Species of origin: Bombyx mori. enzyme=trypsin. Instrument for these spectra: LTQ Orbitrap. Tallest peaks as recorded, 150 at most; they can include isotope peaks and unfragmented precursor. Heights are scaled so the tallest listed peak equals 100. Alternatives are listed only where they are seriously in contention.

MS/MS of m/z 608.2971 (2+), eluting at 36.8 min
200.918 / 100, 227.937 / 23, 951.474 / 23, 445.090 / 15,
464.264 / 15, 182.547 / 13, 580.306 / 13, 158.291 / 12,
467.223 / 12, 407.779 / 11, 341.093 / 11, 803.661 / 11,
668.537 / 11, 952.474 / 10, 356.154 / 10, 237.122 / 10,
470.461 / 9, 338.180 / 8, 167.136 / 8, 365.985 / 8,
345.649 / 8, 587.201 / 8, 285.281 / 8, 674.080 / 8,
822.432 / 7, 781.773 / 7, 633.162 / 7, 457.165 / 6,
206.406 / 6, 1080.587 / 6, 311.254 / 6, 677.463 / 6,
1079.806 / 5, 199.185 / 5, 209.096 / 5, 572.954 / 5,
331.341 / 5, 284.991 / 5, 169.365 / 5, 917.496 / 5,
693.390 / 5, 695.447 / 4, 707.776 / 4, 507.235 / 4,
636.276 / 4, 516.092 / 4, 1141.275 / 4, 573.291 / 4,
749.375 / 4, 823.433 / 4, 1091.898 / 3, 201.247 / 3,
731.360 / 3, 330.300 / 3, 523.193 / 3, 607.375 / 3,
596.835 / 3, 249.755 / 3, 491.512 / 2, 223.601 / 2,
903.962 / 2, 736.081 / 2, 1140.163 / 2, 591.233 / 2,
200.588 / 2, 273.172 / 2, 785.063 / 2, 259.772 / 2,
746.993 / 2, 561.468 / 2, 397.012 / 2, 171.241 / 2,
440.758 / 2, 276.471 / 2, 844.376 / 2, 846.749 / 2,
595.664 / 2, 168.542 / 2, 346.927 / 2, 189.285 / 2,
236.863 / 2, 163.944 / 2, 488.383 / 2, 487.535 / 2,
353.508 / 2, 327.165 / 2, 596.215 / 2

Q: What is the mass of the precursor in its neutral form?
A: 1214.580 Da. Working: subtract the proton mass 1.00728 from the m/z, then multiply by 2.

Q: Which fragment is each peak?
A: 338.180: y_2+ | 467.223: y_3+ | 580.306: y_4+ | 693.390: y_5+ | 822.432: y_6+ | 951.474: y_7+ | 749.375: b_6+ | 731.360: b_6-H2O+ | 237.122: a_2+ | 823.433: y_6+ isotope | 952.474: y_7+ isotope

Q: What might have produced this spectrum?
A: TYEELLEYR
Confidence: firm
Could also be: nothing close

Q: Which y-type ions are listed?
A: y2, y3, y4, y5, y6 and y7.

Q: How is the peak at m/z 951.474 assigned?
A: Identity of m/z 951.474: y_7+ - the last 7 residues (EELLEYR), charge 1+.

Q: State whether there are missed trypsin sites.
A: Missed sites: 0.